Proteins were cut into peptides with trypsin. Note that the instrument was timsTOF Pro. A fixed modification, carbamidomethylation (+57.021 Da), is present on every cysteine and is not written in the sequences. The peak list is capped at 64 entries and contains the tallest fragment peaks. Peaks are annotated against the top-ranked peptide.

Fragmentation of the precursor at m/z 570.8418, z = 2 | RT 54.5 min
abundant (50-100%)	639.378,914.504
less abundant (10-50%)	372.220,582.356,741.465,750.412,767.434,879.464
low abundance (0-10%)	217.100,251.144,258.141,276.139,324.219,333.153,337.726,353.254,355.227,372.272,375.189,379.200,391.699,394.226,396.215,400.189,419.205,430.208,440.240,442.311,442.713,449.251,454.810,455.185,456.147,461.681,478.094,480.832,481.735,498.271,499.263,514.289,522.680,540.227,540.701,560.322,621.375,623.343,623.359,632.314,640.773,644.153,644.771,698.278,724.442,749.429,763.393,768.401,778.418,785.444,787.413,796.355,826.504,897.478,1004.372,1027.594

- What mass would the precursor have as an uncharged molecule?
  1139.669 Da. Working: subtract the proton mass 1.00728 from the m/z, then multiply by 2.

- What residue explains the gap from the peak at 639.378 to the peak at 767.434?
  Peak-to-peak difference 128.056; matches glutamine (Q), residue mass 128.059.

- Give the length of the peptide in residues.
  10 amino acid residues.

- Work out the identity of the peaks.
  y3 +PQK (372.220), y5 +PL (582.356), y6 +G (639.378), y7 +Q (767.434), y8 +F (914.504), y9 +I (1027.594), y2-NH3 (258.141), y7-NH3 (750.412), y8-NH3 (897.478), int(FQG) (333.153), int(FQGP) (430.208)

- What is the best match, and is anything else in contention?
  LIFQGPLPQK
Match probability: 99%
Lower-ranked matches: nothing close

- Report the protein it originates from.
  Sialate O-acetylesterase (SIAE, F1N0F2), residues 540 to 549.